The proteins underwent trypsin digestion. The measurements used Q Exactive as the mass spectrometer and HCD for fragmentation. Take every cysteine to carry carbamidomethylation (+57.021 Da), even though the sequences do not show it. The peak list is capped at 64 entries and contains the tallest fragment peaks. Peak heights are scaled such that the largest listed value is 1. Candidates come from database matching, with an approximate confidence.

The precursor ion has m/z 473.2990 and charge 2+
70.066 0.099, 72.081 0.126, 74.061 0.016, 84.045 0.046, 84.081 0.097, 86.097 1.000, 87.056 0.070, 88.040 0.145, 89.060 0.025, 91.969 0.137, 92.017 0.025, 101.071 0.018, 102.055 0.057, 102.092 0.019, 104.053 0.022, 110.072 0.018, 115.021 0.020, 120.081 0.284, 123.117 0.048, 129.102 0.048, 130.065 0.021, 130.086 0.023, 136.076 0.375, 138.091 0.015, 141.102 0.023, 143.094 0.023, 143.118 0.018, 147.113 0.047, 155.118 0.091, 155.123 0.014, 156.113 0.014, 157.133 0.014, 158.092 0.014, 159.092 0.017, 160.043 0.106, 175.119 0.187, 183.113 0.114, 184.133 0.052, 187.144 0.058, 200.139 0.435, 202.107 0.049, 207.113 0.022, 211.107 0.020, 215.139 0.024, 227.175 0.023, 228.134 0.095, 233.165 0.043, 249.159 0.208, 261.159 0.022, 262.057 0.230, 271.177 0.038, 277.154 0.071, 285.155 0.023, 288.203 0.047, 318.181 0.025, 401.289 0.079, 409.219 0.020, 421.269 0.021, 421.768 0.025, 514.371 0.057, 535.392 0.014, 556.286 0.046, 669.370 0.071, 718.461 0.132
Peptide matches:
1) NLGFLIIR | 0.50
2) NLGFLILR | 0.50
These differ only by I and L, which have the same mass.
Precursor neutral mass: 944.583 Da
Identified fragments (top candidate): 86.097 L/I immonium, 87.056 a1, 120.081 F immonium, 158.092 y1-17, 175.119 y1, 200.139 a2, 211.107 b2-17, 227.175 internal LI, 228.134 b2, 233.165 internal FL-28, 261.159 internal FL, 271.177 y2-17, 285.155 b3, 288.203 y2, 318.181 internal LGF, 401.289 y3, 514.371 y4, 718.461 y6